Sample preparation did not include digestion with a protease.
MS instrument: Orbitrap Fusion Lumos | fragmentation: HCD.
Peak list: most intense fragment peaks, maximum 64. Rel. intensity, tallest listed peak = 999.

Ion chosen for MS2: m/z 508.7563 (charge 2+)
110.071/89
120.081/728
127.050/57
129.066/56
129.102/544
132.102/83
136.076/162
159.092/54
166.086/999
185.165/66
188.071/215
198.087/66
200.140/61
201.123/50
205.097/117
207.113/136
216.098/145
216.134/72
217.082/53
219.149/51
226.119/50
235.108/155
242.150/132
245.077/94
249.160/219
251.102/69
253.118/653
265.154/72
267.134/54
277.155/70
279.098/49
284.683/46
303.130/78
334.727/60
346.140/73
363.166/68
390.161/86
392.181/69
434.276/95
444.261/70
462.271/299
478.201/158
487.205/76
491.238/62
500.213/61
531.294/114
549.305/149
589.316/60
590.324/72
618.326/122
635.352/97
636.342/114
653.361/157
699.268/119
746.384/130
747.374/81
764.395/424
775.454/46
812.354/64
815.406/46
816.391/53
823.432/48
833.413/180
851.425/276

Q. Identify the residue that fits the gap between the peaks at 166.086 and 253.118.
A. A difference of 87.032 is observed; it matches serine (S), residue mass 87.032.

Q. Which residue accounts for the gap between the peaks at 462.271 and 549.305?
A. Observed 87.034, residue mass 87.032, matched to serine (S).

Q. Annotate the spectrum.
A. y1 at 166.086, y2 at 253.118, b2 at 216.134, b4 at 462.271, b5 at 549.305, b7 at 764.395, b8 at 851.425, y2-H2O at 235.108, y3-H2O at 363.166, b4-H2O at 444.261, b5-H2O at 531.294, b6-H2O at 618.326, b7-H2O at 746.384, b7-NH3 at 747.374, b8-H2O at 833.413, a4 at 434.276, a8 at 823.432, internal SQ-H2O at 198.087, internal SQ at 216.098, internal SSQ at 303.130, internal SSQS at 390.161, Imm-F at 120.081

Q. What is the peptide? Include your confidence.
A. KSFVSSQSF
Posterior probability: 0.99

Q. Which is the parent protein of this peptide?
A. Run domain Beclin-1-interacting and cysteine-rich domain-containing protein (RUBCN, Q92622), residues 608 to 616.